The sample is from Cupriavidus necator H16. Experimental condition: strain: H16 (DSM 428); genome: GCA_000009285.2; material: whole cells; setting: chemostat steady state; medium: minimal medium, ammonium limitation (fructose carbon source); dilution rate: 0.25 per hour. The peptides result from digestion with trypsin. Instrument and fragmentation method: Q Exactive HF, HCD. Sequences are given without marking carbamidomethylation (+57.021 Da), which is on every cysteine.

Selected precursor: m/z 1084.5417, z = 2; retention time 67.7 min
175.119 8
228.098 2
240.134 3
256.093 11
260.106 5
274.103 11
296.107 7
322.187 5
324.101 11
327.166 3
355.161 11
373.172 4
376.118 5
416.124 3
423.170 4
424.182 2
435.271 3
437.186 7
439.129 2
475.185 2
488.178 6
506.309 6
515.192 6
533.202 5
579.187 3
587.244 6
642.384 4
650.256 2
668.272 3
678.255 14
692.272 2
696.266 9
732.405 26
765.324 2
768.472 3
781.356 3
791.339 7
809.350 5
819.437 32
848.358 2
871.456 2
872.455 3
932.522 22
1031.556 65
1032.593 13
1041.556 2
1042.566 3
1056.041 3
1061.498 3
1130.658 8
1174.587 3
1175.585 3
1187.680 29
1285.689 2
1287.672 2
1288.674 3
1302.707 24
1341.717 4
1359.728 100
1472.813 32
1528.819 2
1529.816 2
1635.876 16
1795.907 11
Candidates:
1. DGTVCYIGN(+0.98)GVVLSPEALFR - very strong
Modified residues: deamidation on N9 | Calculated monoisotopic mass: 2167.0620 Da | Precursor error: +3.2 ppm | Share of listed intensity explained: 73% | Bond coverage: 15 of 19 | Source protein: Adenylosuccinate synthetase (purA, A0A1K0JQT4) | Taxon: Cupriavidus necator | Order not shown by the fragments: D1-T3, P15-E16
Matched peaks: [(1359.728, "y13"), (819.437, "y7"), (1472.813, "y14"), (1187.680, "y11"), (732.405, "y6"), (1302.707, "y12"), (932.522, "y8"), (1635.876, "y15"), (678.255, "b6-H2O"), (256.093, "b3-H2O"), (274.103, "b3"), (355.161, "b4-H2O"), (324.101, "int. CY"), (1795.907, "y16"), (696.266, "b6"), (1130.658, "y10"), (175.119, "y1"), (791.339, "b7-H2O"), (437.186, "int. CYI"), (296.107, "int. CY-CO"), (515.192, "b5-H2O"), (506.309, "y4"), (533.202, "b5"), (322.187, "y2"), (260.106, "int. VC"), (809.350, "b7"), (373.172, "b4"), (1341.717, "y13-H2O"), (423.170, "int. VCY"), (668.272, "a6"), (435.271, "y3"), (781.356, "a7"), (848.358, "b8-H2O"), (1285.689, "y12-NH3")]